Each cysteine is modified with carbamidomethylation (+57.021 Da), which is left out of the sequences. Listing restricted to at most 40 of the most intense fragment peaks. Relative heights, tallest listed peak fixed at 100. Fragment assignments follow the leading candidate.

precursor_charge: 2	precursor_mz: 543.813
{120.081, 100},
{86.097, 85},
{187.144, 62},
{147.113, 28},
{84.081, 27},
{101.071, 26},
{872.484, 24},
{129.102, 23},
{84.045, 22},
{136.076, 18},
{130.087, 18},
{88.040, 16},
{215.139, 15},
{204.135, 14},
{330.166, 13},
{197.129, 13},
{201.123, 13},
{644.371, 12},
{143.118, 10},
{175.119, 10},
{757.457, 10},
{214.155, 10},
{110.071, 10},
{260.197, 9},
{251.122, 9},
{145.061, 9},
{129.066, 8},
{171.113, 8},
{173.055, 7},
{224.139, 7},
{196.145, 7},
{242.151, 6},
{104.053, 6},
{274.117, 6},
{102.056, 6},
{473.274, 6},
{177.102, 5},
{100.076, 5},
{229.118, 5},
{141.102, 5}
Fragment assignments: 175.119 y1 | 644.371 y5 | 757.457 y6 | 872.484 y7 | 215.139 b2 | 330.166 b3 | 197.129 b2-H2O | 187.144 a2 | 84.045 E-H2O immonium | 86.097 L/I immonium | 88.040 D immonium | 101.071 Q immonium | 102.056 E immonium
Top hit: TLDLVEQLR - fairly high, 95%
Chemical formula: C47H83N13O16
Theoretical neutral mass: 1085.6081 Da
Share of listed intensity explained: 45%
Cleavages seen: 4 of 8
Protein match: Perilipin 4 (LOC115490839, A0A674HUC0)
Position in protein: 649-657
Organism: Taeniopygia guttata
Measured neutral mass: 1085.611 Da

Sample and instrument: Species of origin: Taeniopygia guttata. Conditions of this sample: run type: fraction series; extract: RIPA buffer protein extract, SDS-PAGE in-gel tryptic digest. enzyme=trypsin. The spectra come from Q Exactive, and fragmentation was by HCD.